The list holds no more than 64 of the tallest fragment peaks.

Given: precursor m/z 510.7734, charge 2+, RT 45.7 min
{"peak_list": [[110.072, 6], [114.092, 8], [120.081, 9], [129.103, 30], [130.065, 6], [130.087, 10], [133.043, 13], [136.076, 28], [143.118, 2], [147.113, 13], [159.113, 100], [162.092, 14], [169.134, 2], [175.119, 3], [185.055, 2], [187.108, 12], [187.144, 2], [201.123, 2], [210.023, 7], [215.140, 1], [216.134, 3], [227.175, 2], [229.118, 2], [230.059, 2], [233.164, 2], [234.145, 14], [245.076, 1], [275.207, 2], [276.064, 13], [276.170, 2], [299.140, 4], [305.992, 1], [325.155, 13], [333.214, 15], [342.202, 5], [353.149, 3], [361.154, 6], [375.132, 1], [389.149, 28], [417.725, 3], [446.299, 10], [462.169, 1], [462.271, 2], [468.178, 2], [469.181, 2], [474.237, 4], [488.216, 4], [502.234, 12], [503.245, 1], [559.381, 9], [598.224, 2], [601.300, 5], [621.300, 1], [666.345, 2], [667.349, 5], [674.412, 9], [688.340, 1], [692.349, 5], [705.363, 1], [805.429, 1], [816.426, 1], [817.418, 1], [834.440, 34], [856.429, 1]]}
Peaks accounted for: a2 159.113, y7 834.440, y1-H2O 129.103, internal C[Carbamidomethyl]DI 389.149, y3 333.214, y2 234.145, immonium C(cam) 133.043, internal C[Carbamidomethyl]D 276.064, y1 147.113, b2 187.108, internal C[Carbamidomethyl]DII 502.234, y4 446.299, y1-NH3 130.087, y6 674.412, y5 559.381, internal DII 342.202, internal VC[Carbamidomethyl]DI 488.216, y7^2 417.725, y2-H2O 216.134, internal DI 229.118, internal DI-CO 201.123, internal II 227.175, b8-H2O 856.429, b4 462.169, b6 688.340, y7-NH3 817.418, internal VC[Carbamidomethyl]D 375.132, y4-NH3^2 215.140, y7-H2O 816.426
Call: SVC[Carbamidomethyl]DIIVSK 99%
PTMs: carbamidomethylation on C3
Elemental formula: C43H77N11O15S
Calculated mass: 1019.5321 Da
Precursor error: +0.1 ppm
Intensity explained: 69%
Bonds covered: 7 of 8
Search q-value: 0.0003
Taxon: Clostridioides difficile
Residues whose order the peaks leave open: S1-V2

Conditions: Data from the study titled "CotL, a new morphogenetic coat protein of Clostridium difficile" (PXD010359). The sample was prepared from Clostridioides difficile 630. Conditions of this sample: strain: 630; material: spores; extract: total spore proteins, urea 8 M. Digest: trypsin. The fragmentation method was HCD, and the measurements were made on Q Exactive HF.